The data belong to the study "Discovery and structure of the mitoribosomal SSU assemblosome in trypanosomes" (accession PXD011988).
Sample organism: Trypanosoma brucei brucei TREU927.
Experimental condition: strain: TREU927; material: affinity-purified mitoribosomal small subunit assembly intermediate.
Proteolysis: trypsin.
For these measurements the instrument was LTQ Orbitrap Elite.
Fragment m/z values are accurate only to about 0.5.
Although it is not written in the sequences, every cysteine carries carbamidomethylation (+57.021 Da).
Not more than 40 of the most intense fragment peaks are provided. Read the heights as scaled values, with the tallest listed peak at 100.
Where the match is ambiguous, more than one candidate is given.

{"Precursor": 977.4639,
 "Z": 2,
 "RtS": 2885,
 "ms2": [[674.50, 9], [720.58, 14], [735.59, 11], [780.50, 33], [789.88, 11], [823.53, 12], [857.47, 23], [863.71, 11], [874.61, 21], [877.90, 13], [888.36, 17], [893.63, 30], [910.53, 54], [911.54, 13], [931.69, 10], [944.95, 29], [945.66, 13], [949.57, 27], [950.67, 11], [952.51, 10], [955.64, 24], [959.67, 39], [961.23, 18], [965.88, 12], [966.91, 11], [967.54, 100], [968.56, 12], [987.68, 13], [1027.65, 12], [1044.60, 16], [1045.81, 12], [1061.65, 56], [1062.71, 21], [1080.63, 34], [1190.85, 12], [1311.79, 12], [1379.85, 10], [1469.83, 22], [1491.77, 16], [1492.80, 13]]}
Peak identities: 674.50 -> b6, 823.53 -> y7, 857.47 -> b8-NH3, 874.61 -> b8, 910.53 -> y8, 911.54 -> y8 iso1, 959.67 -> a9, 967.54 -> y9, 987.68 -> b9, 1027.65 -> b10-NH3, 1044.60 -> b10, 1080.63 -> y10, 1379.85 -> y13, 1491.77 -> b14, 1492.80 -> b14 iso1
Top candidate: NIAFEVEAIGSCEATSQK - probable, 90%
Theoretical neutral mass: 1952.9150 Da | Cleavages seen: 7 of 17 | Residues whose order the peaks leave open: N1-E5, E7-A8, C12-A14, T15-K18